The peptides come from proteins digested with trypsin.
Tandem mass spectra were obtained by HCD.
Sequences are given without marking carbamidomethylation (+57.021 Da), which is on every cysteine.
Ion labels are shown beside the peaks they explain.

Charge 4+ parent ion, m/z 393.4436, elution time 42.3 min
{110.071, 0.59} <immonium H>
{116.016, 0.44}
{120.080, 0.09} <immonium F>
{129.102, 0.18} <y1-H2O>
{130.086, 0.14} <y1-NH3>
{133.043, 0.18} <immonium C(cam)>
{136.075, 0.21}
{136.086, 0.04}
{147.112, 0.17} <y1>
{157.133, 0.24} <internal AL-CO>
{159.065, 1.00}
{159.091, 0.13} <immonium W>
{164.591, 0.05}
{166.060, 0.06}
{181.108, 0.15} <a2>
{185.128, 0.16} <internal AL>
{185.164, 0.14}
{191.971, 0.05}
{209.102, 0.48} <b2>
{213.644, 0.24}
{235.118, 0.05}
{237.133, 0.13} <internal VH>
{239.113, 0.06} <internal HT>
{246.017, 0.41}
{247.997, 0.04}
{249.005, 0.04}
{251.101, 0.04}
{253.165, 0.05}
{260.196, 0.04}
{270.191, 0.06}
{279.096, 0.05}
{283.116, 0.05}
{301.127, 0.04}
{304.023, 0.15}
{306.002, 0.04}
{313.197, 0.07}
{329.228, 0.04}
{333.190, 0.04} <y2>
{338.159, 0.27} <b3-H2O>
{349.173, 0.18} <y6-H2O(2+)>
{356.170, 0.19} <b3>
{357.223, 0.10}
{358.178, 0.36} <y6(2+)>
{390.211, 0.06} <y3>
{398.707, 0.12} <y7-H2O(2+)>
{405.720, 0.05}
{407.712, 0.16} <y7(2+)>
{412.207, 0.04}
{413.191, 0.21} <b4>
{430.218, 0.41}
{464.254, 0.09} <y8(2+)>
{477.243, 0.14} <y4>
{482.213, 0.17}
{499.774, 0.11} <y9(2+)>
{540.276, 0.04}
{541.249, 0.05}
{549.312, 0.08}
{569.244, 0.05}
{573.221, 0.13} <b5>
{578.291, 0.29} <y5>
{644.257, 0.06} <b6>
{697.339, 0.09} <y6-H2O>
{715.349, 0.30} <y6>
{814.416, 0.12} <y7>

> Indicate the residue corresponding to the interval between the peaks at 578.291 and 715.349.
They sit 137.058 apart, and that matches histidine (H) (residue mass 137.059).

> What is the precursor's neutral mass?
Neutral mass: 1569.745 Da; formula: (m/z − 1.00728) × 4.

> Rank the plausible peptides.
HAFGCALVHTSGWK
Probability: 0.99

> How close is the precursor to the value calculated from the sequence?
Using the theoretical m/z of 393.4450, one obtains an error of -3.7 ppm.

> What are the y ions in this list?
y1, y2, y3, y4, y5, y6, y7, y8 and y9.